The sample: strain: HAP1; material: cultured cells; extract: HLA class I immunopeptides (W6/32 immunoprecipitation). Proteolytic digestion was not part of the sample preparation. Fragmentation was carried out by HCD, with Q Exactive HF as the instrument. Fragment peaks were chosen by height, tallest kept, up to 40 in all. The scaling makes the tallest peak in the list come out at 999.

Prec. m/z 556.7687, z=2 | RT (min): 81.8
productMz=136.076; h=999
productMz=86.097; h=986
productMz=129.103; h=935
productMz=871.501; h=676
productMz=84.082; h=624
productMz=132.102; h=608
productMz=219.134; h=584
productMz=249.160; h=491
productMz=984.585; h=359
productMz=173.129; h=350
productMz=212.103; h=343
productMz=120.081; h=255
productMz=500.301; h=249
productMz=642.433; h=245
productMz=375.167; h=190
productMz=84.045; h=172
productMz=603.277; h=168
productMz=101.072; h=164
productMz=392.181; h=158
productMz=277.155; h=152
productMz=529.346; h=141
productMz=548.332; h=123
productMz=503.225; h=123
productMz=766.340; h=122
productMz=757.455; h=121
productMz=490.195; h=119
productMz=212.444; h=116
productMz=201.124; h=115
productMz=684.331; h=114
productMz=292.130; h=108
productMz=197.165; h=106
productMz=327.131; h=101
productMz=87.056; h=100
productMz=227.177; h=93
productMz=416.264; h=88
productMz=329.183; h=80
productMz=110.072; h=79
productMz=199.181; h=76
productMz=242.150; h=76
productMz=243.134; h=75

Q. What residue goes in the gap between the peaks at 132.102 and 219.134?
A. Subtraction gives 87.032, which matches the residue mass of serine (S) (87.032).

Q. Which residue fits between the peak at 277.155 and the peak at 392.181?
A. The peaks are 115.026 apart, matching aspartate (D) with residue mass 115.027.

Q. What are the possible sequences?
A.
- YLDPNYQSI, near certain, 99%

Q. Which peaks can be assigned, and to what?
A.
84.045	imm Q-17
86.097	imm L/I
87.056	imm N
101.072	imm Q
132.102	y1
136.076	imm Y
201.124	y2-18
212.103	PN internal
219.134	y2
249.160	a2
277.155	b2
292.130	YQ internal
327.131	DPN internal
329.183	y3-18
375.167	PNY internal
392.181	b3
490.195	DPNY internal
503.225	PNYQ internal
603.277	b5
766.340	b6

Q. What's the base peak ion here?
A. For m/z 136.076, the assignment is imm Y: the immonium ion of tyrosine.

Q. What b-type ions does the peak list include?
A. b2, b3, b5 and b6.

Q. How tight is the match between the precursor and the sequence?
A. That is an error of +3.8 ppm, since the calculated m/z is 556.7666.